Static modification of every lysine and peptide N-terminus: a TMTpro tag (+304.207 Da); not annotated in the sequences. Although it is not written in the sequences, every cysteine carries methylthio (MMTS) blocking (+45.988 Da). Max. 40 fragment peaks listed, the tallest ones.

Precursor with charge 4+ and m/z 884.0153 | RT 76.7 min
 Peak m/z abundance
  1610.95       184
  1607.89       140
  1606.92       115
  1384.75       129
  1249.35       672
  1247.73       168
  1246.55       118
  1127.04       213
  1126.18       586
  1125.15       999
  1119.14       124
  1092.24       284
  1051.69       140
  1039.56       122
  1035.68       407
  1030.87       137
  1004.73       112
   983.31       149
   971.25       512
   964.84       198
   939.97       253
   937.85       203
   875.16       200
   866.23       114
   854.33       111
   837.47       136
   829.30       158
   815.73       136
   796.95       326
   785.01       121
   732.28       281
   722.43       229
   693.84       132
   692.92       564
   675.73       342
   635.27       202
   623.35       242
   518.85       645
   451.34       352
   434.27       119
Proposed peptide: AKLDGAWLEGDLSLADKDVTAK (0.99)
Theoretical neutral mass: 3532.0295 Da | Bond coverage: 14 of 21 | Organism: Homo sapiens | Measured neutral mass: 3532.032 Da | Order not fixed by the main ion series: A1-D4, G5-W7, G10-L12
Peak labels: y1-NH3 at 434.27 | y1 at 451.34 | b4²⁺ at 518.85 | y3 at 623.35 | y6²⁺ at 635.27 | b7²⁺ at 675.73 | y7²⁺ at 692.92 | y4 at 722.43 | b8²⁺ at 732.28 | b9²⁺ at 796.95 | y5 at 837.47 | b18³⁺ at 937.85 | b12²⁺ at 939.97 | y13²⁺ at 971.25 | b13²⁺ at 983.31 | b20³⁺ at 1004.73 | y14²⁺ at 1035.68 | b14²⁺ at 1039.56 | y15²⁺ at 1092.24 | y18²⁺ at 1249.35 | y7 at 1384.75

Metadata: The sample material stems from Homo sapiens. Conditions of this sample: strain: neuroblastoma cell line expressing inducible ALK-BirA*; material: cells; extract: streptavidin pull-down of biotinylated proteins. Peptides were generated by digestion with trypsin. Fragmentation was carried out by CID, with Orbitrap Fusion Lumos as the instrument. Fragments were measured at unit resolution, so match them within 0.5 m/z.